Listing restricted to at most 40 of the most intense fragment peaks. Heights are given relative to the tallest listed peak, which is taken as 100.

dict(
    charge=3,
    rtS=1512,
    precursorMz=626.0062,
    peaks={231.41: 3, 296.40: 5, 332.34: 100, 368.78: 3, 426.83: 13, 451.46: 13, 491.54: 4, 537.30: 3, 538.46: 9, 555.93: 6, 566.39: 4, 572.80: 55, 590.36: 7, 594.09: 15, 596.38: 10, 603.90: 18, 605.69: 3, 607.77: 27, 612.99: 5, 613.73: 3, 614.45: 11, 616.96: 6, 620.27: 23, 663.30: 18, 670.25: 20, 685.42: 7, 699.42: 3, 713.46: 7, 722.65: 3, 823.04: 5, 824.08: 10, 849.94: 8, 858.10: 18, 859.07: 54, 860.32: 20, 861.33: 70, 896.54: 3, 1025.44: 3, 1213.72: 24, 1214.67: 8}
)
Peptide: [+304.2071]-RSDPGTSGEAYK[+304.2071] (90%)
PTMs: a TMTpro tag on the N-terminus and a TMTpro tag on K12
Chemical formula: C68[13C]14H132N18[15N]4O27
Error: -0.8 ppm
Explained intensity: 41%
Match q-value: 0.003
Organism: Homo sapiens
Precursor neutral mass: 1874.997 Da
Peak labels: 451.46 [y1 +K[+304.2071]] | 614.45 [y2 +Y] | 685.42 [y3 +A] | 1213.72 [y9] | 607.77 [y9²⁺] | 231.41 [b1²⁺ +[+304.2071]-R] | 663.30 [b3 +SD] | 332.34 [b3²⁺] | 713.46 [b11²⁺] | 699.42 [y11-H2O²⁺] | 596.38 [b9²⁺ or y2-H2O] | 620.27 [prec-H2O³⁺] | 1214.67 [y9+i]

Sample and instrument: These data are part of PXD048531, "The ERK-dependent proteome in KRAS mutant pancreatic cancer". The sample under study is from Homo sapiens. Experimental condition: material: cultured cells; health: pancreatic ductal adenocarcinoma (KRAS mutant); extract: total peptides (global proteome); multiplexed conditions: SCH772984 1 uM vs vehicle (DMSO), 1 h and 24 h; fraction: 16. Proteins were digested with trypsin. These are CID spectra acquired on Orbitrap Fusion Lumos. MS2 resolution: low (0.5 m/z tolerance).